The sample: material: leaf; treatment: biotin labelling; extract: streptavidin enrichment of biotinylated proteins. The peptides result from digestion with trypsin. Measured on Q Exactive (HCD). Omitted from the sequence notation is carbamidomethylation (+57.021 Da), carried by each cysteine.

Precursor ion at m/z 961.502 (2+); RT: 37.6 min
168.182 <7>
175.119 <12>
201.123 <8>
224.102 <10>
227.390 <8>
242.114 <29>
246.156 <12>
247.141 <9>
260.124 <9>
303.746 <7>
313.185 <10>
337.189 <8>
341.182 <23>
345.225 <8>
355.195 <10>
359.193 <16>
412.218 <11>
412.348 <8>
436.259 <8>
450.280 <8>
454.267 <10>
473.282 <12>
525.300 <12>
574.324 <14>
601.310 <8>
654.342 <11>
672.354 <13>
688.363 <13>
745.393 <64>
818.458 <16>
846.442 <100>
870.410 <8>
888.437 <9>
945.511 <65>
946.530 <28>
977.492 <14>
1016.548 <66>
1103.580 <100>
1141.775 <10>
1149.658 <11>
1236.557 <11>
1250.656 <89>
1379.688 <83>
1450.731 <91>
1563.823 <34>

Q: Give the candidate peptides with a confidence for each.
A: GTTVLAEFSAVTGNTGAVAR
ID confidence: firm

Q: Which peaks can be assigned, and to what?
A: 175.119 y1; 201.123 int TV; 242.114 b3-H2O; 246.156 y2; 260.124 b3; 341.182 b4-H2O; 345.225 y3; 359.193 b4; 454.267 b5-H2O; 473.282 y5; 525.300 b6-H2O; 574.324 y6; 654.342 b7-H2O; 672.354 b7; 745.393 y8; 846.442 y9; 888.437 b9-H2O; 945.511 y10; 977.492 b10; 1016.548 y11; 1103.580 y12; 1250.656 y13; 1379.688 y14; 1450.731 y15; 1563.823 y16

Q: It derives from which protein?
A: Vesicle-associated membrane protein 714 isoform X1 (LOC104237012, A0A1U7XR09, Nicotiana sylvestris), residues 11 to 30 (other genes whose proteins hold it: 3).

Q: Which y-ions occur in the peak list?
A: y1, y2, y3, y5, y6, y8, y9, y10, y11, y12, y13, y14, y15 and y16.

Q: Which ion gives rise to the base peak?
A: The annotation at m/z 1103.580 is y12, which stands for the last 12 residues (SAVTGNTGAVAR), charge 1+.